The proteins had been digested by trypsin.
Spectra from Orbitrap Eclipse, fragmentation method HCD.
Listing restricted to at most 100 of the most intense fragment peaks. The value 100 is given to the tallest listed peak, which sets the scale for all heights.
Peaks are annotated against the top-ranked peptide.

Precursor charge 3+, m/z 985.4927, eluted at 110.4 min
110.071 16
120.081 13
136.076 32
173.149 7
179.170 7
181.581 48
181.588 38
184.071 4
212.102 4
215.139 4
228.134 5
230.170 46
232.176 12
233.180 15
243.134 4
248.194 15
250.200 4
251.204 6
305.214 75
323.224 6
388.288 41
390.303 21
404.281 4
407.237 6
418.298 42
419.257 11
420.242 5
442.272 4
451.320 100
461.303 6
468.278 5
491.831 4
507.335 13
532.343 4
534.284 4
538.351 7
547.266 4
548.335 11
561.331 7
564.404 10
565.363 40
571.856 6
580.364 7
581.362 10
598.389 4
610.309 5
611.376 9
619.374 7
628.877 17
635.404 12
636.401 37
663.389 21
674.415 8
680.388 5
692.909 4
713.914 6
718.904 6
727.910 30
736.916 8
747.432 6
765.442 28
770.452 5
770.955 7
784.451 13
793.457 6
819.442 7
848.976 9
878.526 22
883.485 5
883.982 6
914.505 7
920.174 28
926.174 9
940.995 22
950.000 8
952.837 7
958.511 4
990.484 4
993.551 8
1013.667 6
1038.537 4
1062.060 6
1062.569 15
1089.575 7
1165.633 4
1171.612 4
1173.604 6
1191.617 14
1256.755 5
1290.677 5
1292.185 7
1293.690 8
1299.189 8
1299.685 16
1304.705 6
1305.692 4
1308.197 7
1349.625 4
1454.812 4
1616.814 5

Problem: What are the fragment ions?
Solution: Y immonium 136.08 | int EI-CO 215.14 | int EI 243.13 | whole tag 305.21 | a1 390.30 | b1 418.30 | y1 451.32 | b3^2 507.34 | y2-NH3 548.34 | y2 565.36 | b4^2 571.86 | b2 581.36 | y3-NH3 619.37 | b5^2 628.88 | y3 636.40 | b6-H3PO4^2 663.39 | b7-H3PO4^2 727.91 | y4-H2O 747.43 | y4 765.44 | b8-H3PO4^2 784.45 | b9-H3PO4^2 848.98 | y5 878.53 | prec-H3PO4^3 952.84 | y6 993.55 | b3 1013.67 | y7-H3PO4 1062.57 | y8-H3PO4 1191.62 | b5 1256.76 | y9-H3PO4 1304.71 | b7-H3PO4 1454.81

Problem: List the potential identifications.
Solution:
- [TMTpro]-IYK[TMTpro]ENS[Phospho]EIES[Phospho]DIEANK[TMTpro], very strong, 99%

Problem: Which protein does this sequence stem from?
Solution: Uncharacterized protein (PF3D7_1207000, Q8I5X5), residues 62 to 77.

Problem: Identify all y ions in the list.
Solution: y1, y2, y3, y4, y5 and y6.

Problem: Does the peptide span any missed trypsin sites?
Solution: Missed cleavage count: 1; located after K3.